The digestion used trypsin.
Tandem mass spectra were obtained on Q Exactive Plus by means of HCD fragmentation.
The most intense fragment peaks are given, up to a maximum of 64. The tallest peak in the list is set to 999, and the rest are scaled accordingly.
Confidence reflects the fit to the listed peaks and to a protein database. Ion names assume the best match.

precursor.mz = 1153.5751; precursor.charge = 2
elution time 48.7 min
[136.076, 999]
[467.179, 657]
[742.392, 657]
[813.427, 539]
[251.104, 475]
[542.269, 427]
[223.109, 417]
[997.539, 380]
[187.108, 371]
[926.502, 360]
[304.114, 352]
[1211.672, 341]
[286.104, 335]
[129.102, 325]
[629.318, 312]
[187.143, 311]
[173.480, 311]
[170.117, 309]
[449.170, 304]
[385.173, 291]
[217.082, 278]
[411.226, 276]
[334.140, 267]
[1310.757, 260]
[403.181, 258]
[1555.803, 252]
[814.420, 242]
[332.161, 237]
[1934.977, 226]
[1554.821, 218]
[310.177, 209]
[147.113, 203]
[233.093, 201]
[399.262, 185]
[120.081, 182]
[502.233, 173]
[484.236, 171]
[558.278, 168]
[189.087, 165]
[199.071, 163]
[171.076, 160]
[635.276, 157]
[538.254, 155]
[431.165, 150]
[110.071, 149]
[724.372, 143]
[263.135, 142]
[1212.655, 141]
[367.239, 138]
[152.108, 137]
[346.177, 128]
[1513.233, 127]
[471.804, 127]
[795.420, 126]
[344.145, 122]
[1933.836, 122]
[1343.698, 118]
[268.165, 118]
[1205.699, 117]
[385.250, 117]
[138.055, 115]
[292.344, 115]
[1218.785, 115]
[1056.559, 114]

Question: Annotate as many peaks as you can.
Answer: 147.113 -> y1+ +K, 310.177 -> y2+ +Y, 411.226 -> y3+ +T, 542.269 -> y4+ +M, 742.392 -> y6+ +SL, 813.427 -> y7+ +A, 926.502 -> y8+ +L, 997.539 -> y9+ +A, 1211.672 -> y10+ +K[+86.0368], 1310.757 -> y11+ +V, 1554.821 -> y13+ +DE, 251.104 -> b2+ +YS, 467.179 -> b4+ +TD, 129.102 -> y1-H2O+, 724.372 -> y6-H2O+, 795.420 -> y7-H2O+, 233.093 -> b2-H2O+, 334.140 -> b3-H2O+, 449.170 -> b4-H2O+, 635.276 -> b6-H2O+, 223.109 -> a2+, 171.076 -> internal ST-H2O, 187.108 -> internal VS, 189.087 -> internal ST, 199.071 -> internal TD-H2O, 217.082 -> internal TD, 286.104 -> internal STD-H2O, 304.114 -> internal STD, 344.145 -> internal VDE, 399.262 -> internal K[+86.0368]AL, 403.181 -> internal STDV, 558.278 -> internal DEVK[+86.0368], 136.076 -> imm. Y

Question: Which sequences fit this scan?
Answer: {"YSTDVSVDEVK[+86.0368]ALASLMTYK": 0.90}